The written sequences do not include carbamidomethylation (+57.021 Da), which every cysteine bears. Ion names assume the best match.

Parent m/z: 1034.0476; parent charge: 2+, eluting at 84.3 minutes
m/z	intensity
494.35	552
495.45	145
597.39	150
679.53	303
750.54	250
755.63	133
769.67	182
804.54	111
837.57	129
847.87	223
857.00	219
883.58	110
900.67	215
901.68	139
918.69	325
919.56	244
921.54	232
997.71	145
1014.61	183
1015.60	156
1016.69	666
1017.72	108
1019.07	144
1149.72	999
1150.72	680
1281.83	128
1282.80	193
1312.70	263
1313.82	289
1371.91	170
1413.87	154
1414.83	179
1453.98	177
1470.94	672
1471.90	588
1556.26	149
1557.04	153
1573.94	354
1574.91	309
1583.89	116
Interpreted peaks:
y4	494.35
y4+i	495.45
b5	597.39
y6	679.53
y7	750.54
b7	755.63
y8	837.57
b8-H2O	900.67
b8	918.69
b8+i	919.56
b9-H2O	1014.61
y11	1149.72
y11+i	1150.72
y12	1312.70
b13-NH3	1371.91
y13	1413.87
y14	1470.94
y14+i	1471.90
b15	1573.94
b15+i	1574.91
y15	1583.89
Best match: IIEQIGTYNPTSANAPEIK(+8) 0.99
Modifications: a heavy SILAC label on K19; Precursor mass error: +1.5 ppm; Precursor neutral mass: 2066.081 Da; Order not fixed by the main ion series: I1-Q4, N9-T11, N14-A15, P16-K19

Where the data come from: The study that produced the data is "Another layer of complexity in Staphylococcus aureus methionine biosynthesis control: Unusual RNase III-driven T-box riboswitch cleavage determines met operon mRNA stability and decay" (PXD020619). organism=Staphylococcus aureus subsp. aureus str. Newman. Digestion was done with trypsin. The technique used to fragment the peptides was CID. The fragment scans are low resolution (about ±0.5 m/z).